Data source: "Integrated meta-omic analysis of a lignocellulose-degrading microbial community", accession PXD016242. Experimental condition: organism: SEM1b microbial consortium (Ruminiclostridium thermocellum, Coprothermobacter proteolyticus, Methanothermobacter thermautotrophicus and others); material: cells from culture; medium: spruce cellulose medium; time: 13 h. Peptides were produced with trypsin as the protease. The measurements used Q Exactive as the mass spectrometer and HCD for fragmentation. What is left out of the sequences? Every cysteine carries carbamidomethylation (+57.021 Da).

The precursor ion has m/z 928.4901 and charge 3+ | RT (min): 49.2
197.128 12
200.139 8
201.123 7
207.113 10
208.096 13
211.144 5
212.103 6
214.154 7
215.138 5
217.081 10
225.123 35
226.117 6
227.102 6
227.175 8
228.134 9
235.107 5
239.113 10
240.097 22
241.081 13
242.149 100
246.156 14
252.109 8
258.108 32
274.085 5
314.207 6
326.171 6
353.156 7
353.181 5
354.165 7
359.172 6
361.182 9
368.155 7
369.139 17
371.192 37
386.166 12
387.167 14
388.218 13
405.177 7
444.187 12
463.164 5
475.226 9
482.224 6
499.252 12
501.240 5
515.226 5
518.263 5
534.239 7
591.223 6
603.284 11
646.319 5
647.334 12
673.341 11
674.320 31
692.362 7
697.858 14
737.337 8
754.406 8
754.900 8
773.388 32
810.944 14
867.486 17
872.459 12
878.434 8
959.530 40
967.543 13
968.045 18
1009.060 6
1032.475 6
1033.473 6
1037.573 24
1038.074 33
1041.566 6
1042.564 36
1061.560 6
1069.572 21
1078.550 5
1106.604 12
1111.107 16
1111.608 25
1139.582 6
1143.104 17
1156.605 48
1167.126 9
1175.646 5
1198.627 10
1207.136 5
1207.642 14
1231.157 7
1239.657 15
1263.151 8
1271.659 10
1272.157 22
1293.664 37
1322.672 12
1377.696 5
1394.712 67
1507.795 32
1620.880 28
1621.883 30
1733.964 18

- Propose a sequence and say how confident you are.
  LQEQFGM[Oxidation]SIILITHNLGVVAQNADR
Conf.: firm, 99%

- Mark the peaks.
  int IT-H2O (197.128) | int NL-CO (200.139) | int SI (201.123) | a2 (214.154) | int IT (215.138) | b2-NH3 (225.123) | int II (227.175) | int NL (228.134) | int TH (239.113) | int QE-H2O (240.097) | b2 (242.149) | int HN (252.109) | int QE (258.108) | int SII (314.207) | int THN (353.156) | b3-H2O (353.181) | b3-NH3 (354.165) | y3 (361.182) | int QEQ-H2O (368.155) | b3 (371.192) | int QEQ (386.166) | int EQF-H2O (387.167) | int EQF (405.177) | y4 (475.226) | b4-NH3 (482.224) | b4 (499.252) | y5 (603.284) | b5 (646.319) | y12(2+) (647.334) | y6 (674.320) | y13(2+) (697.858) | y14(2+) (754.406) | y7 (773.388) | y15(2+) (810.944) | y16(2+) (867.486) | y8 (872.459) | y18(2+) (967.543) | y18(2+)+i (968.045) | b9-H2O (1032.475) | b9-NH3 (1033.473) | y20-CH4SO(2+) (1037.573) | y20-CH4SO(2+)+i (1038.074) | y10 (1042.564) | y20(2+) (1069.572) | y21-CH4SO(2+) (1111.107) | y21-CH4SO(2+)+i (1111.608) | y11-NH3 (1139.582) | y21(2+) (1143.104) | y11 (1156.605) | y22-NH3(2+) (1198.627) | y22(2+) (1207.136) | y23-CH4SO(2+) (1239.657) | y23-NH3(2+) (1263.151) | y23(2+) (1271.659) | y23(2+)+i (1272.157) | y12 (1293.664) | y13-NH3 (1377.696) | y13 (1394.712) | y14 (1507.795) | y15 (1620.880) | y15+i (1621.883) | y16 (1733.964)
Further peaks fit a co-eluting peptide: SFGNEDTFPAVAFIDAR, charge 2, m/z 928.94; its peaks: b2 (235.107) | y2 (246.156) | y9 (959.530) | y10 (1106.604) | y11 (1207.642) | y12 (1322.672)